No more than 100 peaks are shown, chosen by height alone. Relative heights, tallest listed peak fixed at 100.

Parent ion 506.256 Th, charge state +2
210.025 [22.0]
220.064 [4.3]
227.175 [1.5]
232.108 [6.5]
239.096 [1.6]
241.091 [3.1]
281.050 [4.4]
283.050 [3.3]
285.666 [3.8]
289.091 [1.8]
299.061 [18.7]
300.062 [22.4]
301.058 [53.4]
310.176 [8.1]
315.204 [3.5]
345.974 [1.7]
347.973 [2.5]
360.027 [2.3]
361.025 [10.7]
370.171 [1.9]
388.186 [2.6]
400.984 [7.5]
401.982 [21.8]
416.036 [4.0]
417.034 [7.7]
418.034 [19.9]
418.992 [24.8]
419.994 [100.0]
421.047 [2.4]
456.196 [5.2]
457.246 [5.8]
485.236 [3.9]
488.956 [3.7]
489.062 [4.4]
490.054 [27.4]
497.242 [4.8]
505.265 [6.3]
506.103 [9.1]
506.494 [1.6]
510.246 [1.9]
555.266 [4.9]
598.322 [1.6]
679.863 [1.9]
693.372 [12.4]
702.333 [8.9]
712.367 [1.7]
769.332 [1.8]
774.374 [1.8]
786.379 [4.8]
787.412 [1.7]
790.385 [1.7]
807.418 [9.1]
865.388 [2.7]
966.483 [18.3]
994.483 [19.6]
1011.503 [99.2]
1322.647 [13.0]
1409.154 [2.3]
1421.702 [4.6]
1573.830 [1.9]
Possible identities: {"[+57.0215]-FNHVFYK": "very low"}
Neutral mass: 1010.497 Da
Assigned peaks:
310.176,y2
457.246,y3
693.372,y5
807.418,y6
456.196,b3
555.266,b4
702.333,b5
865.388,b6
790.385,y6-NH3
497.242,precursor-H2O²⁺
1011.503,precursor

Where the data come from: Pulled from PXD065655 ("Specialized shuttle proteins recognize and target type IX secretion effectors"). The sample was taken from Flavobacterium johnsoniae. Recorded for this sample: strain: CJ1827 (streptomycin-resistant derivative of ATCC 17061); material: cell lysate; medium: Casitone Yeast Extract (CYE); extract: anti-GFP co-immunoprecipitation after DSSO cross-linking. Digestion protease: trypsin. Recorded on Q Exactive Plus. Peaks come from MaxQuant's processed lists, in which most multiply charged fragments are given as 1+.